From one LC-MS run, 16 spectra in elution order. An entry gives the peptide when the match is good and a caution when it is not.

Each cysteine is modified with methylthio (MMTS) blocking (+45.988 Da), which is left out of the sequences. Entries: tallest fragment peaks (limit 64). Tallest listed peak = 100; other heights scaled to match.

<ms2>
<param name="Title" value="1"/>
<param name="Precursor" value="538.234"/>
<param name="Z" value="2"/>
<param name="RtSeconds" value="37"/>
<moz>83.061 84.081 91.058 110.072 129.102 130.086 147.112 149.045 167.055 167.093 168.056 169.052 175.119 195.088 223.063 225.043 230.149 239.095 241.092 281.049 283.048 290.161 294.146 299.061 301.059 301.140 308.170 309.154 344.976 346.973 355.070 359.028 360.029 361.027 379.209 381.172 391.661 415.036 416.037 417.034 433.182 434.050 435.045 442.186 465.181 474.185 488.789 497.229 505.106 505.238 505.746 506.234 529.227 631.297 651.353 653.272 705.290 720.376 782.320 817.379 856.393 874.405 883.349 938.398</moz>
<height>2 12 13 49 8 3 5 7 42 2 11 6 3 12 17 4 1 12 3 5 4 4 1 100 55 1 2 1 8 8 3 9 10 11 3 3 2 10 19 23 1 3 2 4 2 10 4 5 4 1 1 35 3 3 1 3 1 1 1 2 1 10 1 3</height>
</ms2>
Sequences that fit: {"HGLAHDEM[+15.9949]K with a sodium ion in place of a proton (+21.982 Da); the site is not settled": "likely"}
Observed mass: 1074.453 Da
Peak identities: imm(K-NH3) = 84.081, imm(H) = 110.072, y1-H2O = 129.102, y1-NH3 = 130.086, y1 = 147.112, a2 = 167.093, b2 = 195.088, y2-CH4SO = 230.149, b3-H2O = 290.161, y2 = 294.146, b3 = 308.170, b4 = 379.209, b7²⁺ = 391.661, b8²⁺ = 465.181, p-CH4SO²⁺ = 506.234, p-H2O²⁺ = 529.227, b6 = 653.272, b7 = 782.320, y7-CH4SO = 817.379, y8-CH4SO = 874.405, y8 = 938.398

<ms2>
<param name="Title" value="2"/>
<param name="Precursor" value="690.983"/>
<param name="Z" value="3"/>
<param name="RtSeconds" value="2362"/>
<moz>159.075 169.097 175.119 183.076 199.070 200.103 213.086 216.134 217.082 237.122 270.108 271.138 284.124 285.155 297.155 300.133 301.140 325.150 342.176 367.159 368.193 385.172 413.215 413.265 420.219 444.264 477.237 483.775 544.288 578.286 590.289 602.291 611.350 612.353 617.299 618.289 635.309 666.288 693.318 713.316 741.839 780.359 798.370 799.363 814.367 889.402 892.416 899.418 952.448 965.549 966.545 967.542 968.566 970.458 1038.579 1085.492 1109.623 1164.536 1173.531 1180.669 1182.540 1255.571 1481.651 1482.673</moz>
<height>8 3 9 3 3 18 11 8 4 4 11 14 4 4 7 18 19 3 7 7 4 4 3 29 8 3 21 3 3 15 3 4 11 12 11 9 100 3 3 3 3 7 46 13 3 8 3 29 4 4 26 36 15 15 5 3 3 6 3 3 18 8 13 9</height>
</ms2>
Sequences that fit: {"ASESSKPW[+15.9949]PDATYGTGSASR": "likely"}
Observed mass: 2069.927 Da
Peak identities: b2 = 159.075, y1 = 175.119, internal-SE-H2O = 199.070, internal-PD = 213.086, internal-SK = 216.134, internal-SE = 217.082, b3-H2O = 270.108, internal-PDA = 284.124, internal-PW[+15.9949] = 300.133, internal-PDAT = 385.172, y4 = 420.219, y5 = 477.237, y6 = 578.286, y7-H2O = 617.299, y7-NH3 = 618.289, y7 = 635.309, y8-H2O = 780.359, y8 = 798.370, b8 = 889.402, y17²⁺ = 892.416, y9 = 899.418, y10-H2O = 952.448, y10 = 970.458, y11 = 1085.492, y12-H2O = 1164.536, y12 = 1182.540, b12-H2O = 1255.571, y14 = 1481.651

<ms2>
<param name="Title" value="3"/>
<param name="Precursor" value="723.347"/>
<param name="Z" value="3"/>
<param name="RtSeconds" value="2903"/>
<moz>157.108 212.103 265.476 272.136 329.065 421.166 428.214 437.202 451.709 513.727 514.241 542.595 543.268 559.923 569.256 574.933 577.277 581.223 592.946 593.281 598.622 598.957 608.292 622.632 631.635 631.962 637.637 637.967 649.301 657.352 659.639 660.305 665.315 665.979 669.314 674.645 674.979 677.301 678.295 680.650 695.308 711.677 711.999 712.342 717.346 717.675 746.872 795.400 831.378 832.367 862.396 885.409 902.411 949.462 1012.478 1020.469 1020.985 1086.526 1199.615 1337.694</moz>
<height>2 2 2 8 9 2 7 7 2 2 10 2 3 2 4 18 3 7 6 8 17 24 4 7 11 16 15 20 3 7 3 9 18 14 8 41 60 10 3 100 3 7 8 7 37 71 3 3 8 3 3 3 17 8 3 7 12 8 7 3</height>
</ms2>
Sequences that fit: {"RDQNYPGAIAIHHPNVAEK + a calcium ion in place of two protons (+37.947 Da) (site open)": "likely"}
Observed mass: 2167.019 Da
Peak identities: b2 = 272.136, b8²⁺ = 451.709, b4 = 514.241, y10²⁺ = 577.277, y5-NH3 = 581.223, a5 = 649.301, b5 = 677.301, y6 = 695.308, p-H2O³⁺ = 717.346, p-NH3³⁺ = 717.675, b7 = 831.378, y7 = 832.367, b8 = 902.411, b10 = 1086.526, b11 = 1199.615

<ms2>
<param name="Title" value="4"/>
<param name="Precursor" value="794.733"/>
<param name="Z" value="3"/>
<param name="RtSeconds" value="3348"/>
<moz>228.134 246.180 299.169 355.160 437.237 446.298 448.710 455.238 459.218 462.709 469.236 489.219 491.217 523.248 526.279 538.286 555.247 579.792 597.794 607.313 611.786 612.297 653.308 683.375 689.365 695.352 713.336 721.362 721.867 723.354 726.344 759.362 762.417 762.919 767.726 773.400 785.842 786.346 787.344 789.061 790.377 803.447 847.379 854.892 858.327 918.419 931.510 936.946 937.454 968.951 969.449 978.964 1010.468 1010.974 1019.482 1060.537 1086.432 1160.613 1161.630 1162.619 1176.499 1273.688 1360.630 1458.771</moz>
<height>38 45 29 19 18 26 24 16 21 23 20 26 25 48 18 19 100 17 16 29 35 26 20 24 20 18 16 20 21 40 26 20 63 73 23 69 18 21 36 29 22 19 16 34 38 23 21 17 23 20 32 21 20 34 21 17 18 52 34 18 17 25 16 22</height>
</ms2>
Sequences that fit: {"RGAGM[+15.9949]P[+15.9949]GQHGQITQQELDTVVK": "likely"}
Observed mass: 2381.177 Da
Peak identities: y2 = 246.180, internal-GQI = 299.169, y4 = 446.298, b9²⁺ = 462.709, b5 = 489.219, b10²⁺ = 491.217, b11²⁺ = 555.247, b12²⁺ = 611.786, b13-H2O²⁺ = 653.308, b8-CH4SO = 723.354, b14²⁺ = 726.344, p-CH4SO³⁺ = 773.400, b8 = 787.344, p-NH3³⁺ = 789.061, b15²⁺ = 790.377, y7 = 803.447, b16²⁺ = 854.892, y8 = 931.510, b18²⁺ = 968.951, b18²⁺ iso1 = 969.449, b19-H2O²⁺ = 1010.468, b19-NH3²⁺ = 1010.974, b19²⁺ = 1019.482, y10 = 1160.613, y11 = 1273.688, y13 = 1458.771

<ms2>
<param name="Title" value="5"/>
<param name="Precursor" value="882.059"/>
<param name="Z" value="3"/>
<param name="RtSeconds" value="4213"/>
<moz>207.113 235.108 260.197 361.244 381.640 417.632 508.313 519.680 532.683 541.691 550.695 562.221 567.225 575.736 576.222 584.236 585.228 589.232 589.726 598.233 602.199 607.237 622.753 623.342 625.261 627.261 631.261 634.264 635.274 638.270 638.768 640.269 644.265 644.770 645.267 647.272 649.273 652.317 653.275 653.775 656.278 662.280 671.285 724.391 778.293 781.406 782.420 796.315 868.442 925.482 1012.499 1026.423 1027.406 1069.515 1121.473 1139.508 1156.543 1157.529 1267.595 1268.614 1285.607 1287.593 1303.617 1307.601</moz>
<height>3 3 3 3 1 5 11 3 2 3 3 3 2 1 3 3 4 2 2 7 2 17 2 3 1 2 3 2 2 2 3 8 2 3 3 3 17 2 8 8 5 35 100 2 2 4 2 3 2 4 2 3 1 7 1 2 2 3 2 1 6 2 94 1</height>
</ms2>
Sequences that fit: not identified
Observed mass: 2643.155 Da

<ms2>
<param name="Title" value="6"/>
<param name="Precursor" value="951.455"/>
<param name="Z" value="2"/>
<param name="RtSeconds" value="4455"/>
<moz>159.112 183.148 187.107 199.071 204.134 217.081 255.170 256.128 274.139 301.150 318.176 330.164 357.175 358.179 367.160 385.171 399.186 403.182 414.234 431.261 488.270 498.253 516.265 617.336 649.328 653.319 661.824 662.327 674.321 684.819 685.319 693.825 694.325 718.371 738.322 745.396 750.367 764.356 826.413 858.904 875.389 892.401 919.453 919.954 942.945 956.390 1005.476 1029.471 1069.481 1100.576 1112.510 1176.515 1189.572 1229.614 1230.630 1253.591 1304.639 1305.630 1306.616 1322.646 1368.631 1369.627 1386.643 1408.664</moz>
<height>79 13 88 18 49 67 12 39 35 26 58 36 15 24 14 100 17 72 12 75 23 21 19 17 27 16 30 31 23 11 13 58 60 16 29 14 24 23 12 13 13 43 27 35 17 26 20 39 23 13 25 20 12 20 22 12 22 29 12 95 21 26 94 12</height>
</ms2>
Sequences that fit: {"SVSELPIM[+15.9949]HQDW[+31.9898]LNGK": "very likely"}
PTMs: oxidation on M8 and dioxidation on W12
Monoisotopic mass: 1900.8989 Da
Explained intensity: 79%
Backbone bonds with an ion: 11 of 15
Observed mass: 1900.895 Da
Peak identities: a2 = 159.112, b2 = 187.107, internal-SE-H2O = 199.071, y2 = 204.134, internal-SE = 217.081, b3-H2O = 256.128, b3 = 274.139, y3-NH3 = 301.150, y3 = 318.176, internal-SEL = 330.164, internal-PIM[+15.9949] = 358.179, b4-H2O = 385.171, b4 = 403.182, y4-NH3 = 414.234, y4 = 431.261, a5 = 488.270, b5-H2O = 498.253, b5 = 516.265, y5 = 649.328, y11-CH4SO²⁺ = 661.824, y11-CH4SO²⁺ iso1 = 662.327, y11-H2O²⁺ = 684.819, y11-H2O²⁺ iso1 = 685.319, y11²⁺ = 693.825, y11²⁺ iso1 = 694.325, y12-CH4SO²⁺ = 718.371, internal-PIM[+15.9949]HQD = 738.322, y12²⁺ = 750.367, y6 = 764.356, y7-NH3 = 875.389, p-CH4SO²⁺ = 919.453, p-CH4SO²⁺ iso1 = 919.954, p-NH3²⁺ = 942.945, y8 = 1029.471, y9-CH4SO = 1112.510, y9 = 1176.515, b11 = 1253.591, y11-CH4SO = 1322.646, y11-H2O = 1368.631, y11-NH3 = 1369.627, y11 = 1386.643

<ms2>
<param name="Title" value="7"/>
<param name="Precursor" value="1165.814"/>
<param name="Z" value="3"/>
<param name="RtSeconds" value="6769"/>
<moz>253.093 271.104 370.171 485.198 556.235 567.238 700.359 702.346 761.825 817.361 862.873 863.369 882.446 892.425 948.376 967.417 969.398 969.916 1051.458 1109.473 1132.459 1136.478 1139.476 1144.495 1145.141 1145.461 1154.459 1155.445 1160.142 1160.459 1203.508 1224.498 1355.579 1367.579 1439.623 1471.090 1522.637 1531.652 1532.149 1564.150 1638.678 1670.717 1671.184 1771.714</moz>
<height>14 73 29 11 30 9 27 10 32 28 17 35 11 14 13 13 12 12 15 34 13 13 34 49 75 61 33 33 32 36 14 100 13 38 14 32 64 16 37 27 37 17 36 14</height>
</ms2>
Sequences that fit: unassigned
Observed mass: 3494.420 Da

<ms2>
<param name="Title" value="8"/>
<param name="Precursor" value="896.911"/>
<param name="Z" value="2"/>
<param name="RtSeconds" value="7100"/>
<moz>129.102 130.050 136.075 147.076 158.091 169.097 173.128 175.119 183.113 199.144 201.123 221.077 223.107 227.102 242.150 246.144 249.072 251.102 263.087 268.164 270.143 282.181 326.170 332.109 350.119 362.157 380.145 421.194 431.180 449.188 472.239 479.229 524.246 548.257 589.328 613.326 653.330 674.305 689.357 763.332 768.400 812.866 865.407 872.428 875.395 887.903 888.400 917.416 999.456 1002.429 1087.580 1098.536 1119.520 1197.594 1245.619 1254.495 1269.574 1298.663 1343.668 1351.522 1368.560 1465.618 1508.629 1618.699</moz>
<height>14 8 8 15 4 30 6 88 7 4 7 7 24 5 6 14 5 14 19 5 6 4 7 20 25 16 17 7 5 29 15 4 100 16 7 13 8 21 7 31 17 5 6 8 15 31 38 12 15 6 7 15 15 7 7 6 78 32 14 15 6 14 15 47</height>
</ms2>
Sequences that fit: {"APVPTGEVYFADSFDR with a sodium ion in place of a proton (+21.982 Da) (unlocalised)": "toss-up"}
Observed mass: 1791.807 Da
Peak identities: imm(Y) = 136.075, y1-NH3 = 158.091, b2 = 169.097, y1 = 175.119, internal-E[+21.9819]V = 251.102, b3 = 268.164, y4 = 524.246, b7 = 674.305, y13²⁺ = 763.332, y14²⁺ = 812.866, p-H2O²⁺ = 887.903, p-NH3²⁺ = 888.400, y8-H2O = 1002.429, y9 = 1119.520, b12 = 1269.574, y13-NH3 = 1508.629, b15 = 1618.699

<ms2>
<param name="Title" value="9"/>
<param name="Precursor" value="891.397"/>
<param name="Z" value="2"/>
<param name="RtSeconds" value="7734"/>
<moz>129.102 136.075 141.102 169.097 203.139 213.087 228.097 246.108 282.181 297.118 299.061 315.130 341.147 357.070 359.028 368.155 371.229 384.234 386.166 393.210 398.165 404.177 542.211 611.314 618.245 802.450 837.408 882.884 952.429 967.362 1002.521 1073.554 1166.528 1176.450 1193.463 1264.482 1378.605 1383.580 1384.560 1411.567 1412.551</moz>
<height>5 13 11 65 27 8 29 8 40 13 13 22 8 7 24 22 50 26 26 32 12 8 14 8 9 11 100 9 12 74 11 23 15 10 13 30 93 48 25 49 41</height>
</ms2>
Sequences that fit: {"SSASAPDVDDPEAFPALA + a sodium ion in place of a proton (+21.982 Da) (site open)": "very likely"}
Observed mass: 1780.779 Da
Peak identities: internal-AP-CO = 141.102, internal-AP = 169.097, y2 = 203.139, internal-PD = 213.087, b3-H2O = 228.097, b3 = 246.108, internal-PAL = 282.181, b4-H2O = 315.130, y4 = 371.229, b5-H2O = 386.166, b5 = 404.177, p-NH3²⁺ = 882.884, y9 = 952.429, b10 = 967.362, y11 = 1166.528, b12 = 1193.463, b13 = 1264.482, y13 = 1378.605, b14 = 1411.567

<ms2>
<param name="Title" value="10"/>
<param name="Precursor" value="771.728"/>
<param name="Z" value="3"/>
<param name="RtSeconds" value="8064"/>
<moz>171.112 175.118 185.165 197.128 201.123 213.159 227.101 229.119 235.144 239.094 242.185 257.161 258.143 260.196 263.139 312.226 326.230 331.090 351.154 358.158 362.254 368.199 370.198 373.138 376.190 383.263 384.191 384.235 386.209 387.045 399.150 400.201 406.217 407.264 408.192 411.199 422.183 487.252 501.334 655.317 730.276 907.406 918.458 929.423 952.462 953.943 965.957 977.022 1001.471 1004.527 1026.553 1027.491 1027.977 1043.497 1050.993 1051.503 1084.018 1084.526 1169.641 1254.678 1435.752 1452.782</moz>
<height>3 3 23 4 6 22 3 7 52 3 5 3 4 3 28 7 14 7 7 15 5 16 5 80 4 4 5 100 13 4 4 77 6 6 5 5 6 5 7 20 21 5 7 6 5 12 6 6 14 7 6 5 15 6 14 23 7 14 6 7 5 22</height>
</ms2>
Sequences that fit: {"VLVALYEEPEKPNSALDFLK, carrying a calcium ion in place of two protons (+37.947 Da) at an undetermined site": "toss-up"}
Observed mass: 2312.162 Da
Peak identities: a2 = 185.165, b2 = 213.159, y2-H2O = 242.185, y2 = 260.196, b3 = 312.226, b4 = 383.263, y3 = 407.264, b11²⁺ = 655.317, b17²⁺ = 953.943, y16²⁺ = 965.957, y17²⁺ = 1001.471, y9 = 1004.527, b18²⁺ = 1027.491, y18²⁺ = 1050.993, y18²⁺ iso1 = 1051.503, b19²⁺ = 1084.018, b19²⁺ iso1 = 1084.526

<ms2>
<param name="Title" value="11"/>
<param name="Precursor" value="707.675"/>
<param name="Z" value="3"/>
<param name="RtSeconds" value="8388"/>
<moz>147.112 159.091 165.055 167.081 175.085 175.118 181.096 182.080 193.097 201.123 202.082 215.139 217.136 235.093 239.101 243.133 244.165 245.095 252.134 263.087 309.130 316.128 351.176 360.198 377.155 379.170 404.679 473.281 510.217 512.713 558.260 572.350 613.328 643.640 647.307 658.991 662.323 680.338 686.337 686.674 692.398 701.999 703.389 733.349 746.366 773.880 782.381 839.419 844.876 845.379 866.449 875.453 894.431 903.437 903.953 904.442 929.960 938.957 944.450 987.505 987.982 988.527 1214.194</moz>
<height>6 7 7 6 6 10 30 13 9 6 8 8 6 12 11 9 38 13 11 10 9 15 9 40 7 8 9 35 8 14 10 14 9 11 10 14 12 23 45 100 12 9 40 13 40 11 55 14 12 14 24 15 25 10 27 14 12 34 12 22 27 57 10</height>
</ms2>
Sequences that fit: unassigned
Observed mass: 2120.003 Da

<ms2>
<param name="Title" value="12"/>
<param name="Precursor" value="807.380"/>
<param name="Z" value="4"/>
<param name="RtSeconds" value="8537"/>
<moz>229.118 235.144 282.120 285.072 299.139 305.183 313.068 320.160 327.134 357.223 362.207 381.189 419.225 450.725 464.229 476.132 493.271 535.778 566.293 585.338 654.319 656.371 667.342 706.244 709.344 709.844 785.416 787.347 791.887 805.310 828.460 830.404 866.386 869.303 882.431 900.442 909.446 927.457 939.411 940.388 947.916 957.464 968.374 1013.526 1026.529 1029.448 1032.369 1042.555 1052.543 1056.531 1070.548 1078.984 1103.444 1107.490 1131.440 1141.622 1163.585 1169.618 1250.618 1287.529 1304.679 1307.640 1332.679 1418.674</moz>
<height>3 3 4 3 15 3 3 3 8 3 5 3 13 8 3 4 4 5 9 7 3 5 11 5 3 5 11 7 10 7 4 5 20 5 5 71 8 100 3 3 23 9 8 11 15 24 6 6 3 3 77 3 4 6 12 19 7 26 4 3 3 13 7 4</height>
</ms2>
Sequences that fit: {"ISRVEAEDVGVYYCAN[+0.9840]LQELPYTFGGGTK": "likely", "ISRVEAEDVGVYYCANLQ[+0.9840]ELPYTFGGGTK": "long shot"}
Observed mass: 3225.491 Da
Peak identities (top candidate): internal-VE = 229.118, internal-YC-CO = 285.072, internal-YY-CO = 299.139, y3 = 305.183, internal-YC = 313.068, internal-GVY = 320.160, internal-YY = 327.134, b3 = 357.223, y4 = 362.207, y5 = 419.225, b8²⁺ = 450.725, y9²⁺ = 464.229, internal-YYC = 476.132, y6 = 566.293, b5 = 585.338, b6 = 656.371, y7 = 667.342, b7 = 785.416, y8 = 830.404, b8-H2O = 882.431, b8 = 900.442, y9-H2O = 909.446, y9 = 927.457, b10 = 1056.531

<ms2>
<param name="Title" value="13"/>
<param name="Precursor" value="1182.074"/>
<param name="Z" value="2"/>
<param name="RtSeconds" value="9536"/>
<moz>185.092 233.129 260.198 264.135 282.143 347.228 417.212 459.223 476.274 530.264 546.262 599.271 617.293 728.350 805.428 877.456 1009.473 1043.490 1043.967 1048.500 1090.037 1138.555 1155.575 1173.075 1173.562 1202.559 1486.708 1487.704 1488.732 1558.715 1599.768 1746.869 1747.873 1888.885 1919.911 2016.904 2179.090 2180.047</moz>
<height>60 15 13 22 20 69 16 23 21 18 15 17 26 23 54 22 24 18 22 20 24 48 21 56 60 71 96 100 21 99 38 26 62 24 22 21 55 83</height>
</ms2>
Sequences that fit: {"SPPYTAFLGNLPYDVTEESIK with a sodium ion in place of a proton (+21.982 Da) (unlocalised)": "very likely"}
Observed mass: 2362.133 Da
Peak identities: b2 = 185.092, y2 = 260.198, b3-H2O = 264.135, b3 = 282.143, y3 = 347.228, internal-PPYT = 459.223, y4 = 476.274, internal-PPYTA = 530.264, b5 = 546.262, b6-H2O = 599.271, b6 = 617.293, y7 = 805.428, b8 = 877.456, b10 = 1048.500, y19²⁺ = 1090.037, y20²⁺ = 1138.555, p-H2O²⁺ = 1173.075, p-NH3²⁺ = 1173.562, y10 = 1202.559, y13 = 1486.708, y13 iso1 = 1487.704, b14 = 1558.715, y14 = 1599.768, y15 = 1746.869, b18 = 2016.904, y19 = 2179.090

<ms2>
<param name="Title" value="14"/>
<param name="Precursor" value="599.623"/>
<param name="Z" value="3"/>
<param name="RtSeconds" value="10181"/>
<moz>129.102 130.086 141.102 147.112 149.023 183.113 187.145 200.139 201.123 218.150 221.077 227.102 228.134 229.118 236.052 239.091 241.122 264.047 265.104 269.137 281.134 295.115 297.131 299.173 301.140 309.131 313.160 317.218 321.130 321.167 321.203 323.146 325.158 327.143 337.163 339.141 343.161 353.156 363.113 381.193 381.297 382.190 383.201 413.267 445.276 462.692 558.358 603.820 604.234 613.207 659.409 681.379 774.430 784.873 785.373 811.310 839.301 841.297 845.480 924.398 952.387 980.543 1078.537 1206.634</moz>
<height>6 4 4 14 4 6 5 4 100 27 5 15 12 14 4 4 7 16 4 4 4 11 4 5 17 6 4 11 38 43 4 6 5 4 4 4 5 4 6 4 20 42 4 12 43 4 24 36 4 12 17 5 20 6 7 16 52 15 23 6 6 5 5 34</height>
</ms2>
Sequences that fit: {"DLNCVPEIADTLGAVAK plus a sodium ion in place of a proton (+21.982 Da), site not determined": "very likely"}
Observed mass: 1795.847 Da
Peak identities: y1-H2O = 129.102, y1-NH3 = 130.086, y1 = 147.112, y2-H2O = 200.139, a2 = 201.123, y2 = 218.150, internal-LN = 228.134, b2 = 229.118, internal-NC-CO = 236.052, internal-NC = 264.047, internal-GAVA = 299.173, y3 = 317.218, y7-H2O²⁺ = 321.203, b3 = 343.161, internal-NCV = 363.113, y5 = 445.276, y6 = 558.358, y12²⁺ = 603.820, y7 = 659.409, y8 = 774.430, y15²⁺ = 784.873, y15²⁺ iso1 = 785.373, a7 = 811.310, b7 = 839.301, y9 = 845.480, a8 = 924.398, b8 = 952.387, y12 = 1206.634

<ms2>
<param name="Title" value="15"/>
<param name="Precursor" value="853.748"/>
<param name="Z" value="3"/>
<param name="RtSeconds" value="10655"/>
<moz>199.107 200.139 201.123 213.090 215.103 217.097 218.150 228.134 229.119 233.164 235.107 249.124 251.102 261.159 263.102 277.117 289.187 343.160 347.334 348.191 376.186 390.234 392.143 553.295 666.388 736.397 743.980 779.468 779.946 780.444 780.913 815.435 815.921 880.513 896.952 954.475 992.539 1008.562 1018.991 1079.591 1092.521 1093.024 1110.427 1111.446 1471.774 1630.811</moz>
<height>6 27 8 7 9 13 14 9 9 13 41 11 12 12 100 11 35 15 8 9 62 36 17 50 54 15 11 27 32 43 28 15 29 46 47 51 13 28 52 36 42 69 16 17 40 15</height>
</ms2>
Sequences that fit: none found
Observed mass: 2558.222 Da

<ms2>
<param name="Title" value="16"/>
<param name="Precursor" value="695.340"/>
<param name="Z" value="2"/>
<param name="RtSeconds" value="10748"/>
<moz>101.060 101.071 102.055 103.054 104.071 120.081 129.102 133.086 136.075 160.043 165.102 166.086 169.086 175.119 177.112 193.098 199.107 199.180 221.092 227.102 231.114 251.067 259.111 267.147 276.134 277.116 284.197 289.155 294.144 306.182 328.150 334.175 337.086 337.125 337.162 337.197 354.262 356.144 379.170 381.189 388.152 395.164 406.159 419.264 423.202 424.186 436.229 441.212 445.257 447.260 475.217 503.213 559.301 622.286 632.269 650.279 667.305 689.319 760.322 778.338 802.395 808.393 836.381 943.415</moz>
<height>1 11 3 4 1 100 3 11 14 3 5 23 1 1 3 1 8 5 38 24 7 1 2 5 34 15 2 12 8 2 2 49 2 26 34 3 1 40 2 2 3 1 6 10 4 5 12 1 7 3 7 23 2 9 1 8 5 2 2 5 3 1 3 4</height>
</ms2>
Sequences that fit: {"YGLIPEEFFQF": "near certain"}
PTMs: none
Monoisotopic mass: 1388.6653 Da
Explained intensity: 70%
Backbone bonds with an ion: 7 of 10
Observed mass: 1388.665 Da
Peak identities: imm(Q) = 101.071, imm(E) = 102.055, imm(F) = 120.081, imm(Y) = 136.075, y1 = 166.086, a2 = 193.098, internal-PE-CO = 199.107, b2 = 221.092, internal-PE = 227.102, y2-H2O = 276.134, y2-NH3 = 277.116, internal-GLI = 284.197, y2 = 294.144, a3 = 306.182, b3 = 334.175, internal-PEE = 356.144, internal-EEF-H2O = 388.152, internal-EEF = 406.159, a4 = 419.264, y3-H2O = 423.202, y3-NH3 = 424.186, y3 = 441.212, b4 = 447.260, internal-PEEF = 503.213, internal-PEEFF = 650.279, internal-PEEFFQ = 778.338, b7 = 802.395, y7 = 943.415

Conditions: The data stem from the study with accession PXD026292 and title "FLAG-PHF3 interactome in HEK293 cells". The origin of the sample is Homo sapiens. The study identifies PHF3 as a reader of the phosphorylated RNA polymerase II C-terminal domain and a regulator of transcription and mRNA stability. This dataset maps the PHF3 interactome: FLAG-tagged PHF3 was transiently expressed in HEK293T cells and immunoprecipitated with anti-FLAG beads, with empty-vector immunoprecipitations as controls, across several independent experiments. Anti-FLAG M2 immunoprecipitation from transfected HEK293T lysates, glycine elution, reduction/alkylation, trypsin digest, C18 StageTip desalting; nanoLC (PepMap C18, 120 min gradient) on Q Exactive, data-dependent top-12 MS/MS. Recorded for this sample: strain: HEK293T; material: cells (anti-FLAG immunoprecipitate); treatment: empty vector control; time: 48 h after transfection; extract: glycine eluate, trypsin digest. Enzyme: trypsin. Mass spectrometer: Q Exactive. Fragmentation method: HCD.